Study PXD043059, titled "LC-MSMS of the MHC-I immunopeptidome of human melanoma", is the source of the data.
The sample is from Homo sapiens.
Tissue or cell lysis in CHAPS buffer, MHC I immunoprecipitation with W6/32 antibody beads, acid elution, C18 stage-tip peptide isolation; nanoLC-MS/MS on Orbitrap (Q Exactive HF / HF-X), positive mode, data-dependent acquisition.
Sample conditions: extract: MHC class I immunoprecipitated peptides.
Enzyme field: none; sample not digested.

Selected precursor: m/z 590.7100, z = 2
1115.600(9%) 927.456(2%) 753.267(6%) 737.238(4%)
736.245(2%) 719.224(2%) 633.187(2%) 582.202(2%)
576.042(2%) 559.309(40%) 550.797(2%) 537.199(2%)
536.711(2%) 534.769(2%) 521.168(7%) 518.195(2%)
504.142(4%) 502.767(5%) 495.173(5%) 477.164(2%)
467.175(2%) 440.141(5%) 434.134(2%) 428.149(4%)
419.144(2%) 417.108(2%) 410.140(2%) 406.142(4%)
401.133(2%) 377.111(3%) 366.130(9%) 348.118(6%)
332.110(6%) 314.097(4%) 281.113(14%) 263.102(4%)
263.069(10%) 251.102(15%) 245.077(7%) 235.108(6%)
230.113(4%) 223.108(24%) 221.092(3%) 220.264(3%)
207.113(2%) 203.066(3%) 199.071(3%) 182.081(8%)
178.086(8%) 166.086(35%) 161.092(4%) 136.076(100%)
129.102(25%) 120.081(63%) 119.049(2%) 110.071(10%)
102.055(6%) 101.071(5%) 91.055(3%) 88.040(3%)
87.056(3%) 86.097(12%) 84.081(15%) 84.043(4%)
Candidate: YSDESGNM[Oxidation]DF, probability 0.99
PTMs: oxidation on M8; Molecular formula: C48H65N11O22S; Calculated monoisotopic mass: 1179.4026 Da; Error: +2.4 ppm; Intensity explained: 62%; Protein match: Calpain small subunit 1 (CAPNS1, P04632); Neutral mass: 1179.405 Da; Order taken from the database: Y1-S2, G6-N7
Peak assignments:
1115.600(9%)[none] 927.456(2%)[none] 753.267(6%)[b7] 737.238(4%)[none]
736.245(2%)[b7-NH3] 719.224(2%)[none] 633.187(2%)[none] 582.202(2%)[b5]
576.042(2%)[none] 559.309(40%)[none] 550.797(2%)[none] 537.199(2%)[none]
536.711(2%)[none] 534.769(2%)[none] 521.168(7%)[none] 518.195(2%)[none]
504.142(4%)[none] 502.767(5%)[none] 495.173(5%)[b4] 477.164(2%)[b4-H2O]
467.175(2%)[a4] 440.141(5%)[none] 434.134(2%)[GNM[Oxidation]D internal] 428.149(4%)[y3]
419.144(2%)[none] 417.108(2%)[none] 410.140(2%)[y3-H2O] 406.142(4%)[SGNM[Oxidation] internal]
401.133(2%)[none] 377.111(3%)[NM[Oxidation]D internal] 366.130(9%)[b3] 348.118(6%)[b3-H2O]
332.110(6%)[SDE internal] 314.097(4%)[SDE-H2O internal] 281.113(14%)[y2] 263.102(4%)[y2-H2O]
263.069(10%)[M[Oxidation]D internal] 251.102(15%)[b2] 245.077(7%)[DE internal] 235.108(6%)[none]
230.113(4%)[none] 223.108(24%)[a2] 221.092(3%)[none] 220.264(3%)[none]
207.113(2%)[none] 203.066(3%)[SD internal] 199.071(3%)[none] 182.081(8%)[none]
178.086(8%)[none] 166.086(35%)[y1] 161.092(4%)[none] 136.076(100%)[imm(Y)]
129.102(25%)[none] 120.081(63%)[imm(F)] 119.049(2%)[none] 110.071(10%)[none]
102.055(6%)[imm(E)] 101.071(5%)[none] 91.055(3%)[none] 88.040(3%)[imm(D)]
87.056(3%)[imm(N)] 86.097(12%)[none] 84.081(15%)[none] 84.043(4%)[imm(E-H2O)]